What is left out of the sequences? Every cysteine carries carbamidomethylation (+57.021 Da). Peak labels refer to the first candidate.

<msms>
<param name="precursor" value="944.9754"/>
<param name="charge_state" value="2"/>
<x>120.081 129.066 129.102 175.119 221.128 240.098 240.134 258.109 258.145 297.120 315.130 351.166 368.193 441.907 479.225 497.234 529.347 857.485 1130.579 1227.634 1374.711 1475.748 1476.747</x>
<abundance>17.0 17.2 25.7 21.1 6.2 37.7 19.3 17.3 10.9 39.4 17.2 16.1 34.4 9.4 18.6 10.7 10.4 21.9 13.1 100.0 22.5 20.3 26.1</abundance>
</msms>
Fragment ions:
175.12 y1+
529.35 y4+
857.49 y7+
1130.58 y10+
1227.63 y11+
1374.71 y12+
1475.75 y13+
258.11 b2+
315.13 b3+
240.10 b2-H2O+
297.12 b3-H2O+
497.23 b5-H2O+
240.13 internal-GVT-H2O
258.15 internal-GVT
120.08 imm F
1476.75 y13+ M+1
Plausible peptides:
- EQGVTFPSGEAQEQLIR, confident, 99%
Precursor mass error: +1.9 ppm; Share of listed intensity explained: 76%; Bond coverage: 9 of 16; From protein: Fatty acid synthase (Fasn, P12785); Neutral mass: 1887.936 Da; Residues whose order the peaks leave open: E1-Q2, S8-E10, A11-E13, Q14-I16

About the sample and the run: The sample derives from Rattus norvegicus. Scent marks, urine or clitoral gland extracts diluted in 25 mM ammonium bicarbonate, in-solution trypsin digestion; nanoLC C18 (50 cm) 3-40% acetonitrile gradient, Q Exactive or Q Exactive HF, DDA top-10 HCD, label-free quantification. Experimental condition: method: nanoLC-MS/MS, data-dependent acquisition, label-free. Peptides were generated by digestion with trypsin.